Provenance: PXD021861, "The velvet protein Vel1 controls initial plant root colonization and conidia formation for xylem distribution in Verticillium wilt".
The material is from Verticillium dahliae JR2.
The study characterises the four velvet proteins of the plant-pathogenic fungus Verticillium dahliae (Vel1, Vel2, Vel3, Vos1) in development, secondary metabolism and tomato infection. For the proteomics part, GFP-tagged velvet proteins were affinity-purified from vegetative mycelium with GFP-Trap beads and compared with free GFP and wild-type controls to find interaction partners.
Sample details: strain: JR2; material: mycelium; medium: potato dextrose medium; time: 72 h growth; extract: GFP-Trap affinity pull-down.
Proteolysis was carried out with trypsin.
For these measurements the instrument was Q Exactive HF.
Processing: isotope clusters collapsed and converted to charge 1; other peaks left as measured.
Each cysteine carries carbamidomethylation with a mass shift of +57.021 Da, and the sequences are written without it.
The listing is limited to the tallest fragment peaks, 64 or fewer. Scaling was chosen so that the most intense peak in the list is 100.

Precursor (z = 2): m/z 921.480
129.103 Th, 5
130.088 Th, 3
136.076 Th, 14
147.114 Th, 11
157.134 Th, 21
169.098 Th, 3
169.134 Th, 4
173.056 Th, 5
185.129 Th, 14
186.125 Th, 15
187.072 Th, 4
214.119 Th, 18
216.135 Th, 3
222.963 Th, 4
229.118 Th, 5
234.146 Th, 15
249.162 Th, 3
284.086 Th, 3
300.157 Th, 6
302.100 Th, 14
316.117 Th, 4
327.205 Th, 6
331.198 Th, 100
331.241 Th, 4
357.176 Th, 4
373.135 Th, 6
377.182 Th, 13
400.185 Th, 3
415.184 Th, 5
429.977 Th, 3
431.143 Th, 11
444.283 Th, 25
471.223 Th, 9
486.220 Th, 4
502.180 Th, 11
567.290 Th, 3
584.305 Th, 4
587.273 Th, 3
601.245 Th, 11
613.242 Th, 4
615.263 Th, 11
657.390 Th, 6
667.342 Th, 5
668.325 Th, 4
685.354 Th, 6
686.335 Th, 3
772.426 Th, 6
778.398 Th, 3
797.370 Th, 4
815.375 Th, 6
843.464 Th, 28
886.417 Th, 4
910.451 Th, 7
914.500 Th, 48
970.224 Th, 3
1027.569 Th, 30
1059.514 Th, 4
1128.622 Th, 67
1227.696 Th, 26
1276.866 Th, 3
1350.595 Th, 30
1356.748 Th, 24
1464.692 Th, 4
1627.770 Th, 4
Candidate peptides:
- AIN(+0.98)GEEVTLAADNVLPSK (high)
Calculated mass: 1840.9418 Da | Protein match: Thioredoxin domain-containing protein (BJF96_g6890, A0A2J8CVA9) | Stretches of unproven order: A1-I2, N13-V14
Annotated peaks:
147.114,y1 +K
234.146,y2 +S
331.198,y3 +P
444.283,y4 +L
657.390,y6 +NV
772.426,y7 +D
843.464,y8 +A
914.500,y9 +A
1027.569,y10 +L
1128.622,y11 +T
1227.696,y12 +V
1356.748,y13 +E
185.129,b2 +AI
300.157,b3 +N(+0.98)
357.176,b4 +G
486.220,b5 +E
615.263,b6 +E
815.375,b8 +VT
129.103,y1-H2O
130.088,y1-NH3
216.135,y2-H2O
797.370,b8-H2O
910.451,b9-H2O
157.134,a2
587.273,a6
173.056,internal-N(+0.98)G
186.125,internal-NV-CO
187.072,internal-GE
214.119,internal-NV
229.118,internal-IN(+0.98)
284.086,internal-N(+0.98)GE-H2O
302.100,internal-N(+0.98)GE
316.117,internal-GEE
327.205,internal-NVL
400.185,internal-ADNV
415.184,internal-IN(+0.98)GE
431.143,internal-N(+0.98)GEE